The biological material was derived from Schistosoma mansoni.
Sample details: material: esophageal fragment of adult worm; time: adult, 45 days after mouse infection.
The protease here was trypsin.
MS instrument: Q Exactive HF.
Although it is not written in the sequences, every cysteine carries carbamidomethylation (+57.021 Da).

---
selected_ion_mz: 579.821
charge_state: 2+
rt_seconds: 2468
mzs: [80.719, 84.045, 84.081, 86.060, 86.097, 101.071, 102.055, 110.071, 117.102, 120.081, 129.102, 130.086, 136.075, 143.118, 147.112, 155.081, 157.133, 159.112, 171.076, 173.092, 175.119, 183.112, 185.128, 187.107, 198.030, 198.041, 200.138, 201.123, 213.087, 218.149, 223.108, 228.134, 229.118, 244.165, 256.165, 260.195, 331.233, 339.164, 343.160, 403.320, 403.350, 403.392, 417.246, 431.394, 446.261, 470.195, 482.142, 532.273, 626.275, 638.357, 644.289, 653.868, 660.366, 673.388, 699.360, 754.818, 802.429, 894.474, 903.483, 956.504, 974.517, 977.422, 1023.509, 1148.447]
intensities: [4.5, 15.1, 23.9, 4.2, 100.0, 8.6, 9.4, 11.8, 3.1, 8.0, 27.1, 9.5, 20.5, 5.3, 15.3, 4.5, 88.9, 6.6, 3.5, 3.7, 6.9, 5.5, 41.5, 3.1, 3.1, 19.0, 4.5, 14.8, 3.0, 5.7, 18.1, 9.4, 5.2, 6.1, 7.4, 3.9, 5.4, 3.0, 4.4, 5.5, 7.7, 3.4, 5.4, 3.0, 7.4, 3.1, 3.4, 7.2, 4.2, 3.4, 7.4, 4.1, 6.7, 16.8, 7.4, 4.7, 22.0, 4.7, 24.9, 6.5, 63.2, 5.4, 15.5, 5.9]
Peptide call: AIATENLDIAK
Estimated probability: 99%
PTMs: none
Matched intensity: 68%
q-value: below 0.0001
Neutral mass: 1157.627 Da
Residues whose order the peaks leave open: A1-I2, N6-L7
Peaks accounted for: imm E-H2O at 84.045 | imm K-NH3 at 84.081 | imm L/I at 86.097 | imm E at 102.055 | y1-H2O at 129.102 | y1-NH3 at 130.086 | y1 at 147.112 | internal AT-H2O at 155.081 | a2 at 157.133 | internal AT at 173.092 | b2 at 185.128 | y2-H2O at 200.138 | y2-NH3 at 201.123 | y2 at 218.149 | internal NL at 228.134 | internal LD at 229.118 | b3 at 256.165 | y3 at 331.233 | internal NLD at 343.160 | y4 at 446.261 | y6 at 673.388 | y7 at 802.429 | y8 at 903.483 | y9-H2O at 956.504 | y9 at 974.517